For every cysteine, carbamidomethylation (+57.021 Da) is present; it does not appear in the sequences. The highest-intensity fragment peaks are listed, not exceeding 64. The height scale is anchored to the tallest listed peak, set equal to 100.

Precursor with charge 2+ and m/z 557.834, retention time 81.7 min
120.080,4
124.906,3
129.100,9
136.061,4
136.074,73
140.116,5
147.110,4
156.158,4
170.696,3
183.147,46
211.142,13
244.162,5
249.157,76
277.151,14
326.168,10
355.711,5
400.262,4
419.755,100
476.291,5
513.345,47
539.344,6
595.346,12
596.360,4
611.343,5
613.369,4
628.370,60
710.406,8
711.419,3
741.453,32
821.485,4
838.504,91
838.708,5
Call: YLPLDLRPK 99%
Mods: none; Formula: C53H87N13O13; Calculated mass: 1113.6546 Da; Precursor neutral mass: 1113.653 Da
Ions assigned: 147.11 y(1) | 244.16 y(2) | 400.26 y(3) | 513.35 y(4) | 628.37 y(5) | 741.45 y(6) | 838.50 y(7) | 419.76 y(7)²⁺ | 277.15 b(2) | 129.10 y(1)-H2O | 611.34 y(5)-NH3 | 821.49 y(7)-NH3 | 249.16 a(2) | 183.15 internal-LP-CO | 211.14 internal-LP | 326.17 internal-PLD | 595.35 internal-PLDLR | 136.07 Imm-Y

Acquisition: Sample conditions: organism: Nicotiana benthamiana. Proteolysis: trypsin. Acquisition: HCD on Orbitrap Exploris 480.